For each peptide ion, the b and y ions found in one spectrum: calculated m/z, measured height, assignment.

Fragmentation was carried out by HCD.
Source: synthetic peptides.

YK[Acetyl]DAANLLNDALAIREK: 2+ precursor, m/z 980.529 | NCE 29
334.176;76 = b2+
432.257;55 = y3+
449.203;74 = b3+
520.240;35 = b4+
545.341;23 = y4+
591.277;10 = b5+
616.378;61 = y5+
705.320;10 = b6+
729.462;33 = y6+
756.431;33 = y14++
800.499;75 = y7+
813.944;26 = y15++
818.404;29 = b7+
898.997;20 = y16++
915.526;25 = y8+
931.488;7 = b8+
1029.569;94 = y9+
1142.653;100 = y10+
1255.737;40 = y11+
1369.780;86 = y12+
1440.817;37 = y13+
1511.854;34 = y14+
1626.881;58 = y15+

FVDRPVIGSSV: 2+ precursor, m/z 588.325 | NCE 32
118.086;32 = y1+
205.118;100 = y2+
247.144;16 = b2+
292.150;9 = y3+
308.166;4 = b5++
349.172;4 = y4+
357.700;8 = b6++
362.171;4 = b3+
414.242;6 = b7++
442.753;9 = b8++
462.256;9 = y5+
486.269;4 = b9++
518.272;27 = b4+
615.325;4 = b5+
658.377;2 = y7+
714.393;79 = b6+
814.478;8 = y8+
827.477;81 = b7+
884.499;77 = b8+
929.505;70 = y9+
971.531;76 = b9+
1028.573;14 = y10+
1058.563;30 = b10+

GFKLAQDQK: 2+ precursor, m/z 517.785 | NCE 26
147.113;89 = y1+
205.097;14 = b2+
275.171;42 = y2+
380.703;1 = b7++
489.274;100 = y8++
517.313;53 = b5+
760.399;26 = b7+
888.457;21 = b8+
977.541;2 = y8+

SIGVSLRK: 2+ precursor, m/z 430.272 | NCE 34
147.113;8 = y1+
201.123;15 = b2+
252.169;1 = y4++
258.145;10 = b3+
301.703;1 = y5++
303.214;2 = y2+
330.214;7 = y6++
357.213;2 = b4+
386.756;3 = y7++
416.298;2 = y3+
503.330;24 = y4+
602.398;8 = y5+
659.420;100 = y6+

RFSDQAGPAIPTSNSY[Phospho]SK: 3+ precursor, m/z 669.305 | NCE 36
147.113;12 = y1+
234.145;4 = y2+
317.651;7 = b5++
353.169;11 = b6++
381.680;14 = b7++
430.206;10 = b8++
477.174;8 = y3+
482.195;39 = y8++
506.236;22 = b4+
564.207;17 = y4+
634.294;16 = b5+
678.249;8 = y5+
705.331;11 = b6+
762.353;100 = b7+
765.281;32 = y6+
866.329;24 = y7+
930.443;95 = b9+
963.382;91 = y8+
1043.527;25 = b10+
1076.466;7 = y9+

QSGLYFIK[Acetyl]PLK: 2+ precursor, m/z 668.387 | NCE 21
147.113;12 = y1+
216.098;20 = b2+
273.119;8 = b3+
357.250;66 = y3+
386.203;26 = b4+
475.789;15 = y7++
527.355;45 = y4+
532.331;2 = y8++
549.267;13 = b5+
560.842;3 = y9++
604.358;2 = y10++
640.439;47 = y5+
696.335;5 = b6+
787.508;100 = y6+
809.419;8 = b7+
950.571;82 = y7+
979.525;15 = b8+
1063.655;7 = y8+
1120.677;27 = y9+
1189.662;5 = b10+
1207.708;7 = y10+

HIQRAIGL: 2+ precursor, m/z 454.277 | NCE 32
132.102;5 = y1+
189.123;8 = y2+
251.150;27 = b2+
268.159;8 = b4++
303.677;19 = b5++
360.219;14 = b6++
388.730;9 = b7++
529.346;7 = y5+
535.310;2 = b4+
606.347;6 = b5+
657.404;100 = y6+
719.431;4 = b6+
770.488;82 = y7+
776.453;3 = b7+